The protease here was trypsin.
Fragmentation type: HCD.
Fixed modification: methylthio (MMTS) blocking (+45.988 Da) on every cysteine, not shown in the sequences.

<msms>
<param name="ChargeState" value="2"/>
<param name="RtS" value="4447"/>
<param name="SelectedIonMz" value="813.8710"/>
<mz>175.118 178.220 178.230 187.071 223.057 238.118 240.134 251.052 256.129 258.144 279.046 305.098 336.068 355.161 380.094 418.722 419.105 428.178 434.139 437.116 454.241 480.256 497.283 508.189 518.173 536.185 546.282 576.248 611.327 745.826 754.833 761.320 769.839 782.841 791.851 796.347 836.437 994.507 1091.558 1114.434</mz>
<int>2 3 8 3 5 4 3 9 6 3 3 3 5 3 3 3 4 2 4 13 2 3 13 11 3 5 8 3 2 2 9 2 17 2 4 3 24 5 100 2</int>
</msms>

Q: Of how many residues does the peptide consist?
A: 15 residues.

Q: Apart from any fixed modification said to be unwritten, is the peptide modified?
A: Nope.

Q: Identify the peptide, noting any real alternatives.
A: TCEGVPSAPQNPPQR - firm

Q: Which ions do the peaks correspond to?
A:
| m/z | ion |
|---|---|
| 175.118 | y1 |
| 187.071 | internal-EG |
| 223.057 | a2 |
| 238.118 | internal-PSA-H2O |
| 251.052 | b2 |
| 256.129 | internal-PSA |
| 279.046 | internal-CE |
| 336.068 | internal-CEG |
| 380.094 | b3 |
| 418.722 | y7²⁺ |
| 419.105 | b4-H2O |
| 437.116 | b4 |
| 454.241 | y8²⁺ |
| 480.256 | y4-NH3 |
| 497.283 | y4 |
| 508.189 | a5 |
| 518.173 | b5-H2O |
| 536.185 | b5 |
| 546.282 | y10²⁺ |
| 611.327 | y5 |
| 754.833 | y14-NH3²⁺ |
| 836.437 | y7 |
| 994.507 | y9 |
| 1091.558 | y10 |

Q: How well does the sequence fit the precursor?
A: The theoretical value, m/z 813.8718, yields a relative error of -1.0 ppm.